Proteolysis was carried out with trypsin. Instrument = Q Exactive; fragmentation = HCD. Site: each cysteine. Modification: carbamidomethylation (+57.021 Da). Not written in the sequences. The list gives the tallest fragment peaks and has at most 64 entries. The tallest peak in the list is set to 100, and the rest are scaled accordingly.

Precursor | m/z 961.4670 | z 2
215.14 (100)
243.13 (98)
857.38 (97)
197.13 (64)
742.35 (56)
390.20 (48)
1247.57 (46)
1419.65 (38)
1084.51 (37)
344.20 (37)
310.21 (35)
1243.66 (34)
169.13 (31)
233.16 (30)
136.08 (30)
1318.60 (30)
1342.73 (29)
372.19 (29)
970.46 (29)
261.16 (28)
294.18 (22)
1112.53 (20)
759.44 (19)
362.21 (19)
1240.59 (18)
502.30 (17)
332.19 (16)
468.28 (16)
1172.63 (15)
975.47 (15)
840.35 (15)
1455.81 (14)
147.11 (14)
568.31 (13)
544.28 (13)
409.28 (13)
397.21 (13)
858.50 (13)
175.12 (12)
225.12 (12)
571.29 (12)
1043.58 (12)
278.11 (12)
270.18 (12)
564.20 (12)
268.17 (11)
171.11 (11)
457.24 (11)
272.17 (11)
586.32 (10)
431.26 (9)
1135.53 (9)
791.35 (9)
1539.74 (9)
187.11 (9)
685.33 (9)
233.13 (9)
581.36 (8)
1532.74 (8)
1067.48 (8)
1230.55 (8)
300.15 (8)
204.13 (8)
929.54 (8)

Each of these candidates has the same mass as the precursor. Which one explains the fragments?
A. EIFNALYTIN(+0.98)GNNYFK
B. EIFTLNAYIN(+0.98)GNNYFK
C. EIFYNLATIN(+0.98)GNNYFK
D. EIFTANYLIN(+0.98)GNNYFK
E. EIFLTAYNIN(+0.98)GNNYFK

E

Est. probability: 0.99
Matched peaks:
136.08	immonium Y
147.11	y1
215.14	a2
225.12	b2-18
233.16	IF-28 internal
243.13	b2
261.16	IF internal
278.11	YN internal
294.18	y2
362.21	a3
372.19	b3-18
390.20	b3
457.24	y3
571.29	y4
586.32	b5-18
685.33	y5
742.35	y6
840.35	y7-17
857.38	y7
970.46	y8
1067.48	y9-17
1084.51	y9
1230.55	y10-17
1247.57	y10
1318.60	y11
1419.65	y12
1532.74	y13